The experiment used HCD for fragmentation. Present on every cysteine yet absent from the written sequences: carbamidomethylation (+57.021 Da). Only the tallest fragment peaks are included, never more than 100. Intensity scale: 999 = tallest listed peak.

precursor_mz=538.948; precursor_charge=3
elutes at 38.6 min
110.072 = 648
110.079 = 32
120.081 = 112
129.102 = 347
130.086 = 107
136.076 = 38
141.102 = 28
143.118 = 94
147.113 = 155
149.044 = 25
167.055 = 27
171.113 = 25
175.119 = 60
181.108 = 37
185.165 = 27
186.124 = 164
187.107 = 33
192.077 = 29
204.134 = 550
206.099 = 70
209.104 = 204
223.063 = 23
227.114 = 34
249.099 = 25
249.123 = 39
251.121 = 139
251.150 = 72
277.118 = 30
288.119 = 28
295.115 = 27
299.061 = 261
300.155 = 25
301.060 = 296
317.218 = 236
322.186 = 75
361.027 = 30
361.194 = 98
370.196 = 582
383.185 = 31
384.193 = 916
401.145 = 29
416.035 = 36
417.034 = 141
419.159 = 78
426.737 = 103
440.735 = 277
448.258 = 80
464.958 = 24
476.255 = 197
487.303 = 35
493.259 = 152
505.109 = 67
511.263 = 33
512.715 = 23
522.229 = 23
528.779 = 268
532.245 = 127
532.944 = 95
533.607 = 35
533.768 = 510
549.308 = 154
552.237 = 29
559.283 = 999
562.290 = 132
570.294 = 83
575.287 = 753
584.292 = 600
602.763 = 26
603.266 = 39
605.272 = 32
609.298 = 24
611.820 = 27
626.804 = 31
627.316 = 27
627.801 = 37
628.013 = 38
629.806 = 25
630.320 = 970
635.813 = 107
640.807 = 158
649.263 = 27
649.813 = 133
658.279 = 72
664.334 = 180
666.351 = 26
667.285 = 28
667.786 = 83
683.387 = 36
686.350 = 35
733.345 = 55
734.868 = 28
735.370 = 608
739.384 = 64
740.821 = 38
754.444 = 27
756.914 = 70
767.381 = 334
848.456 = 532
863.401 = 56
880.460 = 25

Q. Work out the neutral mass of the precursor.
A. 1613.822 Da, found by subtracting 1.00728 from the m/z and multiplying the difference by 3.

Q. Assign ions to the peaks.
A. {"147.113": "y1 +K", "204.134": "y2 +G", "317.218": "y3 +I", "448.258": "y4 +M", "549.308": "y5 +T", "664.334": "y6 +D", "735.370": "y7 +A", "848.456": "y8 +L", "493.259": "y9++ +H", "528.779": "y10++ +A", "629.806": "y12++ +SD", "686.350": "y13++ +I", "559.283": "b5", "630.320": "b6 +A", "767.381": "b7 +H", "384.193": "b7++", "880.460": "b8 +L", "440.735": "b8++", "476.255": "b9++ +A", "533.768": "b10++ +D", "584.292": "b11++ +T", "649.813": "b12++ +M", "734.868": "b14++ +IG", "129.102": "y1-H2O", "130.086": "y1-NH3", "186.124": "y2-H2O", "187.107": "y2-NH3", "227.114": "b2-NH3", "575.287": "b11-H2O++", "640.807": "b12-H2O++", "739.384": "a7", "532.944": "parent-H2O+++", "143.118": "int(IG-CO)", "171.113": "int(IG)", "181.108": "int(AH-CO)", "209.104": "int(AH)", "251.150": "int(HL)", "288.119": "int(ADT)", "300.155": "int(LAD)", "322.186": "int(AHL)", "419.159": "int(ADTM)", "110.072": "immonium H"}

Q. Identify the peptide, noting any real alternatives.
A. SRISDAHLADTMIGK (99%)

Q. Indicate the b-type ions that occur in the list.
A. b5, b6, b7, b8, b9, b10, b11, b12 and b14.

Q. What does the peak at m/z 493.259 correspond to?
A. The peak at m/z 493.259 is the ion y9++, which here means the last 9 residues (HLADTMIGK), charge 2+.

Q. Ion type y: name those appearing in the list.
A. y1, y2, y3, y4, y5, y6, y7, y8, y9, y10, y12 and y13.